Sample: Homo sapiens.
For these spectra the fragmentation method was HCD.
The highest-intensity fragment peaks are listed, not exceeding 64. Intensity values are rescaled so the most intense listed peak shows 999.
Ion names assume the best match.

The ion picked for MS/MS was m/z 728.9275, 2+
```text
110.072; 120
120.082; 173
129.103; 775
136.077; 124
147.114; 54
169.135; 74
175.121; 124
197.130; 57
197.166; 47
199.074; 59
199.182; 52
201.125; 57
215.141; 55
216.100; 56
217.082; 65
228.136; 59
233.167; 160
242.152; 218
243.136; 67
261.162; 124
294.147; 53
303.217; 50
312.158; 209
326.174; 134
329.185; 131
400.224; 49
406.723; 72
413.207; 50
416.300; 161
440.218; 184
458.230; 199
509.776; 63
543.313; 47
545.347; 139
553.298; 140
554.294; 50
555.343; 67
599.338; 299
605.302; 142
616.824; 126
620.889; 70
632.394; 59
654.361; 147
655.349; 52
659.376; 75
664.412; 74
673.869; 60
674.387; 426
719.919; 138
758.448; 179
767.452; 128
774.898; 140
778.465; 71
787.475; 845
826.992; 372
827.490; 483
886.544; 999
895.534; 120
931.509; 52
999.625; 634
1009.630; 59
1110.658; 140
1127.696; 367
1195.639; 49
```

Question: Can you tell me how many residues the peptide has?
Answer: 12 amino acid residues.

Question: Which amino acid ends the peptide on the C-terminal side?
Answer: Lysine, i.e. K.

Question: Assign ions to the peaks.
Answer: y1 (147.114), y2 (303.217), y3 (416.300), y4 (545.347), y5 (674.387), y6 (787.475), y7 (886.544), y8 (999.625), y9 (1127.696), y10(2+) (620.889), y11(2+) (664.412), b2 (217.082), b4 (458.230), y1-18 (129.103), y9-17 (1110.658), y9-18(2+) (555.343), b2-18 (199.074), b3-18 (312.158), b4-18 (440.218), b5-18 (553.298), b5-17 (554.294), parent-18(2+) (719.919), SI internal (201.125), LE-28 internal (215.141), IQ internal (242.152), LE internal (243.136), SIQ internal (329.185)

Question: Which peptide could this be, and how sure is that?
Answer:
1. ESIQIVLEELRK (0.99)